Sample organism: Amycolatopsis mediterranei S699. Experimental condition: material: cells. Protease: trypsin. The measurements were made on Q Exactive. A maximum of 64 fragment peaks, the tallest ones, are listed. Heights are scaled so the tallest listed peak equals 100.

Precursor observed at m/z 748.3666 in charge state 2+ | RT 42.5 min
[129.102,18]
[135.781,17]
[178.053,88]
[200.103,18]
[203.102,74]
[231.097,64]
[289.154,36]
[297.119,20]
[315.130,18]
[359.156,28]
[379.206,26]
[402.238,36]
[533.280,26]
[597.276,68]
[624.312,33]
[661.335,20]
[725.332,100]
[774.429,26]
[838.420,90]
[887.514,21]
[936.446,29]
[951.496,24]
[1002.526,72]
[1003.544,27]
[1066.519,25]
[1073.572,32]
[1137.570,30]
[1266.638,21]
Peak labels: {"y3 +FGR": 379.206, "y5 +AM(ox)": 597.276, "y6 +Q": 725.332, "y7 +L": 838.420, "y8 +L": 951.496, "y9 +D": 1066.519, "y10 +A": 1137.570, "b2 +TE": 231.097, "b3 +Q": 359.156, "y5-CH4SO": 533.280, "y6-CH4SO": 661.335, "y9-CH4SO": 1002.526, "y10-CH4SO": 1073.572, "y11-H2O++": 624.312, "a2": 203.102, "int QA": 200.103, "int QAD": 315.130}
Candidates:
- TEQADLLQAM(ox)FGR: firm, 99%
Molecular formula: C63H102N18O22S
Calculated mass: 1494.7137 Da
Precursor error: +3.3 ppm
Matched intensity: 69%
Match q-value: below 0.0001
Protein: 2-oxoglutarate ferredoxin oxidoreductase subunit alpha (RAM_02775, A0A9R0NR10)
Species: Amycolatopsis mediterranei
Precursor neutral mass: 1494.719 Da
Residues whose order the peaks leave open: T1-E2, A9-M10, F11-R13